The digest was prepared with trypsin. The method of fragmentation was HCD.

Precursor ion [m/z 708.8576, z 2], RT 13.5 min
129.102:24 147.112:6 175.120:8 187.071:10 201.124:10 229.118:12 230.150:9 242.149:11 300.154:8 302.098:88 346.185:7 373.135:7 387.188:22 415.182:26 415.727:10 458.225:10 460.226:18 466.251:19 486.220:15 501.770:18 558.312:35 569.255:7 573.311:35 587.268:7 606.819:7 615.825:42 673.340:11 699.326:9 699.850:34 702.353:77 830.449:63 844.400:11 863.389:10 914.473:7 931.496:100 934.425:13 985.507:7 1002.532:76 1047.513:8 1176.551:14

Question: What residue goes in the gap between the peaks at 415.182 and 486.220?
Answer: gap=71.038; residue=alanine (A); residue mass=71.037

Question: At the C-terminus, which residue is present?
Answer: It is arginine (R).

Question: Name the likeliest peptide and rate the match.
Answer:
#1 ADDLATKELNNGR, probability 99%

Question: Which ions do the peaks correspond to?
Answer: 931.496 = y8 | 302.098 = b3 | 702.353 = y6 | 1002.532 = y9 | 830.449 = y7 | 615.825 = y11^2+ | 573.311 = y5 | 558.312 = y10^2+ | 699.850 = parent-H2O^2+ | 415.182 = b4 | 387.188 = a4 | 466.251 = y8^2+ | 501.770 = y9^2+ | 460.226 = y4 | 486.220 = b5 | 229.118 = internal DL | 673.340 = y12^2+ | 844.400 = b8 | 458.225 = a5 | 415.727 = y7^2+ | 201.124 = internal DL-CO | 187.071 = b2 | 230.150 = internal TK | 300.154 = internal DLA | 175.120 = y1 | 346.185 = y3 | 606.819 = y11-H2O^2+ | 985.507 = y9-NH3 | 914.473 = y8-NH3 | 587.268 = b6 | 569.255 = b6-H2O

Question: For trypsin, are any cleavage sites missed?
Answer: Cleavage was missed after K7, for a total of 1.

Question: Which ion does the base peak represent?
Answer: Identity of m/z 931.496: y8 - the last 8 residues (TKELNNGR), charge 1+.

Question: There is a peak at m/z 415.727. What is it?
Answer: m/z 415.727 is identified as y7^2+, representing the last 7 residues (KELNNGR), charge 2+.

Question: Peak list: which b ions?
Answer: b2, b3, b4, b5, b6 and b8.